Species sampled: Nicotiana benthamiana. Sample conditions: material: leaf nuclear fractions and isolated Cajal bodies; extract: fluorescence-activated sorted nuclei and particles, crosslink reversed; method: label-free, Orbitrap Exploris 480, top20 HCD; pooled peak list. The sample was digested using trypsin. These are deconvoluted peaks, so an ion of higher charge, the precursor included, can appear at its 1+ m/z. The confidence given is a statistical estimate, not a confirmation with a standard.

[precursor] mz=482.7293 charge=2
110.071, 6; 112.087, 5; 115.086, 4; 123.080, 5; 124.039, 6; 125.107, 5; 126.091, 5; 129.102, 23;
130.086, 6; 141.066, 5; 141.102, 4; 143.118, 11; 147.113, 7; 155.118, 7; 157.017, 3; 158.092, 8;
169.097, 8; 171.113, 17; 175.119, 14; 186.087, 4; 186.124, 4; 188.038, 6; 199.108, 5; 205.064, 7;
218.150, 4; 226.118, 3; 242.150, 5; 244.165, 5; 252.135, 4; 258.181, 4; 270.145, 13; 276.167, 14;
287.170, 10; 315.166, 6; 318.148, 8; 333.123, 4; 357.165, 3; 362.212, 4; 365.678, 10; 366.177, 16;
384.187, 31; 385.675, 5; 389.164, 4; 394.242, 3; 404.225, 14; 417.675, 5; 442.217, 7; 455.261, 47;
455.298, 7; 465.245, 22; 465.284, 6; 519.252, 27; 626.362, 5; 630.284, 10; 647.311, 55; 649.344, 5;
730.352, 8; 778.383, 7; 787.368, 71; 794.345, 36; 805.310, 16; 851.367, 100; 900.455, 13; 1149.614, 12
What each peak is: 175.12 -> y1 +R | 276.17 -> y2 +T | 404.23 -> y3 +Q | 519.25 -> y4 +D | 647.31 -> y5 +Q | 794.35 -> y6 +M[+15.9949] | 851.37 -> y7 +G | 171.11 -> b2 +IG | 318.15 -> b3 +M[+15.9949] | 158.09 -> y1-NH3 | 630.28 -> y5-NH3 | 730.35 -> y6-CH4SO | 389.16 -> y6-NH3^2+ | 787.37 -> y7-CH4SO | 417.68 -> y7-NH3^2+ | 143.12 -> a2 | 205.06 -> int. GM[+15.9949] | 333.12 -> int. GM[+15.9949]Q | 112.09 -> imm(R-NH3)
Possible sequences: {"IGM[+15.9949]QDQTR": "very strong"}
PTMs: oxidation on M3
Theoretical neutral mass: 963.4444 Da